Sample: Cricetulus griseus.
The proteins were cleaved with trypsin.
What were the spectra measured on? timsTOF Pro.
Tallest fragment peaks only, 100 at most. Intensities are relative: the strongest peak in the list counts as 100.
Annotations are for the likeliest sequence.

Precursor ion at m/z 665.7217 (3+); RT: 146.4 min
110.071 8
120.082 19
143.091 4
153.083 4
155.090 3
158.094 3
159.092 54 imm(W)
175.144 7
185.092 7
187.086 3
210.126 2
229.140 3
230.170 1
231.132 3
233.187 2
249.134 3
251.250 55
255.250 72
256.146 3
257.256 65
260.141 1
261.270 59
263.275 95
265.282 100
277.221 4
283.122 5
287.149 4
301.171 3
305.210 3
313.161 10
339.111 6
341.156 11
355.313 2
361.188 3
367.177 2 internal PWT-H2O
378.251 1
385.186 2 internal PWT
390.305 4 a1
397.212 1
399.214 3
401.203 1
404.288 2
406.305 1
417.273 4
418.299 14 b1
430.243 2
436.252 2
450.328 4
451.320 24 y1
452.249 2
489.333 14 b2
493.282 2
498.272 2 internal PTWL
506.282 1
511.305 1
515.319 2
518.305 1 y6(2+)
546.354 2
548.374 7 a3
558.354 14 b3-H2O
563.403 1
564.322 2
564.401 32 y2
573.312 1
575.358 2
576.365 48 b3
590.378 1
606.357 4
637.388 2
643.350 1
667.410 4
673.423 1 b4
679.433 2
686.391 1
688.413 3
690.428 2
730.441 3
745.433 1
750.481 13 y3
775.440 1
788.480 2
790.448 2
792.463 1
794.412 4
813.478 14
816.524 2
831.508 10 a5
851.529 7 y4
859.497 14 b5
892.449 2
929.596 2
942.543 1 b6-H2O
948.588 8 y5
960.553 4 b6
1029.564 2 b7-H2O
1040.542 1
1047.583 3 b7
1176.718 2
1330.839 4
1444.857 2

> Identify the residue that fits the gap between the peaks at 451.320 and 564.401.
The interval measures 113.081 and matches leucine or isoleucine (L/I), residue mass 113.084.

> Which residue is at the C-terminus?
Lysine, i.e. K.

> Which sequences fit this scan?
(+304.21)-LASPWTSPTWLK(+304.21)
Confidence: 99%

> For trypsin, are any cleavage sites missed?
None were missed.

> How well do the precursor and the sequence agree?
The computed m/z is 665.7235; the error is therefore -2.7 ppm.

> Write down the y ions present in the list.
y1, y2, y3, y4, y5 and y6.